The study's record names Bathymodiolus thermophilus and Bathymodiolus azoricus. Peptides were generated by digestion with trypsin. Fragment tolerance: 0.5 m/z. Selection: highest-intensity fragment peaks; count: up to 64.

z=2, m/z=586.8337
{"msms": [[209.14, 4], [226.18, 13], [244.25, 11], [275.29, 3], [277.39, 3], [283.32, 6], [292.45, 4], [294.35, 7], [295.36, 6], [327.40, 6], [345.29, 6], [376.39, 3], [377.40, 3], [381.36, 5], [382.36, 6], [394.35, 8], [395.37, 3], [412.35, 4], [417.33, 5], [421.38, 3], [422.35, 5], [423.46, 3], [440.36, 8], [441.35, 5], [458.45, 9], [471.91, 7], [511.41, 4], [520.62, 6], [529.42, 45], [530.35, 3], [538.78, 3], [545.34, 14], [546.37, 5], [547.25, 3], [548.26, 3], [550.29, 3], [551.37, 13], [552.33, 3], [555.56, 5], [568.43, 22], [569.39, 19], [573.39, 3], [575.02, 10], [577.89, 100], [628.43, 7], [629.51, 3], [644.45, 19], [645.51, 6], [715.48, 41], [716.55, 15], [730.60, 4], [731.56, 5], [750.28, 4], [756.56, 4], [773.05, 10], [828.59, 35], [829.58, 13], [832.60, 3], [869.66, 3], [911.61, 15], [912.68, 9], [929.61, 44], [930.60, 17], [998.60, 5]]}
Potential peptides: {"DKTIAVQIER": 0.99}
PTMs: none; Molecular formula: C50H89N15O17; Error: -2.8 ppm; Share of listed intensity explained: 68%; Backbone bonds with an ion: 8 of 9; Measured neutral mass: 1171.653 Da; Order not shown by the fragments: D1-K2
Ions assigned:
226.18,b2-H2O+
244.25,b2+
345.29,b3+
417.33,y3+
440.36,b4-H2O+
458.45,b4+
511.41,b5-H2O+
529.42,b5+ or y9++
545.34,y4+
546.37,y4+ M+1
577.89,p-H2O++
628.43,b6+
629.51,b6+ M+1
644.45,y5+
645.51,y5+ M+1
715.48,y6+
716.55,y6+ M+1
756.56,b7+
828.59,y7+
829.58,y7+ M+1
869.66,b8+
911.61,y8-H2O+
912.68,y8-H2O+ M+1
929.61,y8+
930.60,y8+ M+1
998.60,b9+